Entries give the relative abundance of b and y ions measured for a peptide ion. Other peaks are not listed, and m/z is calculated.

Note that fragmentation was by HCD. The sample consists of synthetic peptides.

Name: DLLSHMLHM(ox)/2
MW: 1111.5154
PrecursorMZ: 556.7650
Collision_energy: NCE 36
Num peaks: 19
166.053 31 y1
229.118 100 b2
303.112 27 y2
342.202 18 b3
342.651 24 y5^2+
386.167 35 y6^2+
416.196 10 y3
429.234 6 b4
442.710 45 y7^2+
474.242 8 b8^2+
499.252 11 y8^2+
547.237 18 y4
566.293 6 b5
684.296 19 y5
697.334 10 b6
771.328 45 y6
810.418 10 b7
884.412 18 y7
947.477 2 b8

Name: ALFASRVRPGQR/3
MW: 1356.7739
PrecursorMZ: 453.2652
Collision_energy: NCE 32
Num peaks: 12
175.119 50 y1
185.128 44 b2
332.197 6 b3
356.714 12 y6^2+
451.272 25 b8^2+
457.252 62 y4
478.281 6 y8^2+
513.799 28 y9^2+
528.309 6 b10^2+
587.334 100 y10^2+
592.338 22 b11^2+
643.876 9 y11^2+

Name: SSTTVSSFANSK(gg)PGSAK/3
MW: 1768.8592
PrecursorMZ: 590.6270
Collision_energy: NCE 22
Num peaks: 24
147.113 3 y1
175.071 26 b2
218.150 2 y2
276.119 3 b3
377.167 5 b4
394.717 5 y7^2+
451.738 9 y8^2+
459.256 50 y5
476.235 6 b5
487.257 6 y9^2+
560.791 8 y10^2+
563.267 4 b6
604.307 17 y11^2+
647.823 100 y12^2+
697.357 77 y13^2+
701.394 6 y6
747.881 89 y14^2+
788.426 9 y7
798.405 88 y15^2+
841.921 6 y16^2+
902.469 12 y8
973.506 8 y9
982.448 2 b10
1120.575 3 y10

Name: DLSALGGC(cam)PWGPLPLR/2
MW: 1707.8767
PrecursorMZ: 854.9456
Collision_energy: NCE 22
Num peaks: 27
175.119 10 y1
229.118 6 b2
316.150 7 b3
385.256 43 y3
387.187 33 b4
500.271 44 b5
557.293 17 b6
595.393 14 y5
605.313 2 y11^2+
614.314 10 b7
652.414 37 y6
661.856 22 y12^2+
697.374 18 y13^2+
740.890 25 y14^2+
774.345 36 b8
838.493 3 y7
935.546 91 y8
1057.477 17 b10
1095.577 19 y9
1114.499 6 b11
1152.598 33 y10
1209.620 100 y11
1322.704 20 y12
1324.635 15 b13
1393.741 4 y13
1480.773 2 y14
1534.772 3 b15

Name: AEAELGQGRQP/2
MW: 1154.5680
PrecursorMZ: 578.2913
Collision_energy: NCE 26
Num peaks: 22
116.071 14 y1
201.087 49 b2
244.129 3 y2
272.124 22 b3
378.212 7 y7^2+
400.230 4 y3
401.167 33 b4
442.733 3 y8^2+
456.730 3 b9^2+
457.252 25 y4
478.251 11 y9^2+
514.251 15 b5
520.760 12 b10^2+
571.272 4 b6
585.310 14 y5
642.332 100 y6
699.331 3 b7
755.416 51 y7
884.458 22 y8
912.453 11 b9
955.496 27 y9
1040.512 19 b10

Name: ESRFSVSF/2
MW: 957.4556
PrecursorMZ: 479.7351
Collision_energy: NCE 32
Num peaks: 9
166.086 100 y1
217.082 3 b2
253.118 58 y2
373.183 9 b3
397.196 3 b7^2+
520.251 4 b4
607.283 42 b5
706.352 51 b6
793.384 35 b7

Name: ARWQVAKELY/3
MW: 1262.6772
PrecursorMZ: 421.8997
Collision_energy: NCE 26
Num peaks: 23
182.081 61 y1
207.616 4 b3^2+
228.146 13 b2
271.645 20 b4^2+
295.165 2 y2
312.174 5 y5^2+
321.180 5 b5^2+
356.698 1 b6^2+
361.708 2 y6^2+
414.225 11 b3
420.746 3 b7^2+
424.208 2 y3
485.267 38 b8^2+
541.809 49 b9^2+
542.283 100 b4
552.303 23 y4
596.827 3 y9^2+
623.340 78 y5
641.352 19 b5
712.389 29 b6
722.408 21 y6
840.484 6 b7
969.526 2 b8

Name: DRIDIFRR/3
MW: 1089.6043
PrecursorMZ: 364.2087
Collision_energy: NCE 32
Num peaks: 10
175.119 68 y1
239.648 6 y3^2+
272.135 14 b2
296.190 100 y4^2+
353.703 12 y5^2+
385.219 23 b3
410.245 29 y6^2+
478.288 5 y3
500.246 69 b4
760.399 1 b6

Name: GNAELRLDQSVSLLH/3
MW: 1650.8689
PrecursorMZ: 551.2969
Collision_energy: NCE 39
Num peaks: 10
156.077 100 y1
172.072 28 b2
243.109 5 b3
269.161 21 y2
382.245 3 y3
469.277 12 y4
568.345 3 y5
640.870 2 y11^2+
655.377 3 y6
869.448 3 b8

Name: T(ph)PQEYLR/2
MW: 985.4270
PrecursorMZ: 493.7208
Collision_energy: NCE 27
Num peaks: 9
175.119 11 y1
279.074 2 b2
288.203 6 y2
354.687 3 y5^2+
403.214 100 y6^2+
451.266 17 y3
580.309 62 y4
708.367 42 y5
805.420 72 y6

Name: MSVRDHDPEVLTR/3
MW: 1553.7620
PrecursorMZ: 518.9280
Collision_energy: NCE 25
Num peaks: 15
175.119 8 y1
357.711 62 y6^2+
363.671 8 b6^2+
389.251 8 y3
415.224 4 y7^2+
421.185 100 b7^2+
488.319 15 y4
534.232 12 b9^2+
583.767 8 b10^2+
617.362 8 y5
668.852 8 y11^2+
712.368 19 y12^2+
714.414 62 y6
726.335 8 b6
841.362 31 b7

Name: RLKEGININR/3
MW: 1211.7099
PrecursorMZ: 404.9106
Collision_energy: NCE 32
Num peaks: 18
175.119 36 y1
264.169 7 b4^2+
270.192 13 b2
289.162 31 y2
292.679 9 b5^2+
349.221 2 b6^2+
398.287 18 b3
402.246 46 y3
406.243 2 b7^2+
472.270 1 y8^2+
516.289 100 y4
527.330 8 b4
584.352 30 b5
629.373 8 y5
686.394 15 y6
697.436 5 b6
811.478 4 b7
815.437 5 y7

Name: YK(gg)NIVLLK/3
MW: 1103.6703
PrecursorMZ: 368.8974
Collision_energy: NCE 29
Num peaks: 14
136.074 100 Imm-Y
147.113 97 y1
187.144 3 y3^2+
236.678 2 y4^2+
260.197 80 y2
260.629 1 b3^2+
373.281 87 y3
406.208 24 b2
472.349 54 y4
520.251 57 b3
585.433 6 y5
633.336 31 b4
699.476 11 y6
732.404 2 b5

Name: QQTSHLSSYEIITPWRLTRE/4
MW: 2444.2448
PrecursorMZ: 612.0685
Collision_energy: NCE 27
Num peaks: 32
148.060 15 y1
257.124 4 b2
291.635 3 b5^2+
348.177 4 b6^2+
353.530 1 y8^3+
391.224 1 y9^3+
391.693 2 b7^2+
428.919 6 y10^3+
435.209 2 b8^2+
479.267 18 y7^2+
526.288 5 y12^3+
529.791 43 y8^2+
581.262 5 b10^2+
582.263 6 b5
584.309 3 y14^3+
586.333 100 y9^2+
622.004 2 y15^3+
637.804 1 b11^2+
642.875 90 y10^2+
667.690 7 y16^3+
696.701 7 y17^3+
707.396 75 y11^2+
730.383 24 y18^3+
766.738 3 b19^3+
773.069 4 y19^3+
782.379 1 b7
788.928 17 y12^2+
832.444 23 y13^2+
860.474 1 y6
869.411 2 b8
875.960 30 y14^2+
932.502 4 y15^2+